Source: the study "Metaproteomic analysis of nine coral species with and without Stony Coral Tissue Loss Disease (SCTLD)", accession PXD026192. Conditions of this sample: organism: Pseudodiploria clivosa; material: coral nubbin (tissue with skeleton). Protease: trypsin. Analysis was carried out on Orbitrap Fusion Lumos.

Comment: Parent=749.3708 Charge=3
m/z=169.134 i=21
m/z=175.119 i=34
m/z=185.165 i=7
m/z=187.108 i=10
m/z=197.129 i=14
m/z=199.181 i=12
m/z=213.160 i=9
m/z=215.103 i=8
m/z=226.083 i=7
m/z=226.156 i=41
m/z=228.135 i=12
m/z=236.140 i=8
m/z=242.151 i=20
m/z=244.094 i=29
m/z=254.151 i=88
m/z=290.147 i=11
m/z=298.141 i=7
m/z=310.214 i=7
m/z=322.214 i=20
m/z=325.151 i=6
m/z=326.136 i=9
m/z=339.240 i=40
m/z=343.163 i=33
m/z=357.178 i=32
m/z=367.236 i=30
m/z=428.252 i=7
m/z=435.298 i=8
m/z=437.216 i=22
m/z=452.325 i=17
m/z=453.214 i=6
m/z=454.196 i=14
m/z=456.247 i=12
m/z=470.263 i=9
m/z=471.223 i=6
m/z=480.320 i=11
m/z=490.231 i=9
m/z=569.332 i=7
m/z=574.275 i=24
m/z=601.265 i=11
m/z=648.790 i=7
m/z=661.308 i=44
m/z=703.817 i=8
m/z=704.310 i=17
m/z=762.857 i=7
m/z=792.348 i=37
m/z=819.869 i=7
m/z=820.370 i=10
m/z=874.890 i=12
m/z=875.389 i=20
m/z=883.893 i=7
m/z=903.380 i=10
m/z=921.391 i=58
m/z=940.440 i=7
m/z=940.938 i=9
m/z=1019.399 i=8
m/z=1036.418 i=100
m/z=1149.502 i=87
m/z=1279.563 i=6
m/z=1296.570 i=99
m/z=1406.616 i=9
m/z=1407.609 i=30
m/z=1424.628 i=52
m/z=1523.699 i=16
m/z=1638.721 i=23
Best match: unidentified
Observed mass: 2245.091 Da